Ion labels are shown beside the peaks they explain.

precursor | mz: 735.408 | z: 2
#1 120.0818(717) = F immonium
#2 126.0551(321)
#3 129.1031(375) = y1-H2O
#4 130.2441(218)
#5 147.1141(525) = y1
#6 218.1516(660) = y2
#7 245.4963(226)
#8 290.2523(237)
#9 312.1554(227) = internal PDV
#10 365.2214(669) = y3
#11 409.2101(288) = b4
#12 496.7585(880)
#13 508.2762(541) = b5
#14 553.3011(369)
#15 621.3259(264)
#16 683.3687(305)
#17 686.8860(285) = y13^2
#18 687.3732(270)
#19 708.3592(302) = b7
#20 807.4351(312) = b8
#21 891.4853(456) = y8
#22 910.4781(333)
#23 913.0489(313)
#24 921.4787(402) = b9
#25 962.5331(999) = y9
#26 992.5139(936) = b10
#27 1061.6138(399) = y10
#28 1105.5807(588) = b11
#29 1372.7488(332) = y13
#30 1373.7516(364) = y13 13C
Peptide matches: {"PPDVVAEVNAIFAK": "very strong"}
Mods: none
Chemical formula: C68H108N16O20
Calculated mass: 1468.7926 Da
Explained intensity: 72%
Cleavages seen: 11 of 13
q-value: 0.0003
Protein: Uncharacterized protein (C3Y92_17685, A0A4P6HQB5)
Precursor neutral mass: 1468.801 Da

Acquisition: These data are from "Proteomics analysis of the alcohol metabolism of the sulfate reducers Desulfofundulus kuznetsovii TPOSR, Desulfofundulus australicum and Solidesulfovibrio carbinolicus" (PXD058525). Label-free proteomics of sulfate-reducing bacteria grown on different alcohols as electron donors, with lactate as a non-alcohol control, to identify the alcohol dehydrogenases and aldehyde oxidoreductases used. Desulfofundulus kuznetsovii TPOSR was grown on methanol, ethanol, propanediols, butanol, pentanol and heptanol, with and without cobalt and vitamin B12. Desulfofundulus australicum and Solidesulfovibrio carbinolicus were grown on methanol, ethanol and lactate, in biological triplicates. Sample details: material: cells; genotype: wild type; treatment: electron donor: methanol; dose: 20 mM; medium: sulfate basal medium with cobalt and vitamin B12; time: mid-exponential phase. Peptides were generated by digestion with trypsin. Instrument: Orbitrap Exploris 480; fragmentation: HCD.